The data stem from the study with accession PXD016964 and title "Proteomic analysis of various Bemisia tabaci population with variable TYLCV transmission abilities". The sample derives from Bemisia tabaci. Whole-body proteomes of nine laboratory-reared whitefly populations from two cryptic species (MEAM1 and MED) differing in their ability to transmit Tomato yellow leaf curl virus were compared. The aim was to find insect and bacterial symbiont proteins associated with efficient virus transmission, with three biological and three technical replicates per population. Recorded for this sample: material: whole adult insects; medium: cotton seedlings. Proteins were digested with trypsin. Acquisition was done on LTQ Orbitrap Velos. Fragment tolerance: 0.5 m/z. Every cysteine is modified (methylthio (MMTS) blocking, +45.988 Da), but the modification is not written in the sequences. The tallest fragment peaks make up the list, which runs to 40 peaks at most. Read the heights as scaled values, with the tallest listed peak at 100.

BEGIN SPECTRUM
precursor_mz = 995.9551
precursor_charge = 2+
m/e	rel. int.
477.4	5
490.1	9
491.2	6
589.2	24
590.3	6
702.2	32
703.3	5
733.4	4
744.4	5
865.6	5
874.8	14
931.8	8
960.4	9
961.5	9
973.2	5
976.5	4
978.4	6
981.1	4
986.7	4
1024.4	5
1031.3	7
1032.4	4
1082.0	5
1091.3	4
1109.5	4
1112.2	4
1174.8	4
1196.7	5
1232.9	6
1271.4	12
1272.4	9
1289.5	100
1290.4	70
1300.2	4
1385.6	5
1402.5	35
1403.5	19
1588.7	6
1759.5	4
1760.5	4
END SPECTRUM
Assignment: (ac)-SNPCVIPTMVQDTLGDGR, very strong
PTMs: acetylation on the N-terminus; Calculated monoisotopic mass: 1989.8958 Da; Matched intensity: 79%; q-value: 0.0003; From protein: SGNH hydrolase-type esterase domain-containing protein (BEMITA_LOCUS11056, A0A9P0AGD4); Organism: Bemisia tabaci; Observed mass: 1989.896 Da; Stretches of unproven order: S1-N2, P3-C4, P7-T8, V10-Q11, D12-D16, G17-R18
Fragment ions: 733.4 y7, 960.4 y9, 1091.3 y10, 1289.5 y12, 1402.5 y13, 874.8 y16^2, 490.1 b4, 589.2 b5, 702.2 b6, 1031.3 b9, 1759.5 b16, 1271.4 y12-H2O, 1385.6 y13-NH3, 1112.2 b10-H2O, 590.3 b5 iso1, 703.3 b6 iso1, 1032.4 b9 iso1, 1272.4 y12-H2O iso1, 1290.4 y12 iso1, 1403.5 y13 iso1, 1760.5 b16 iso1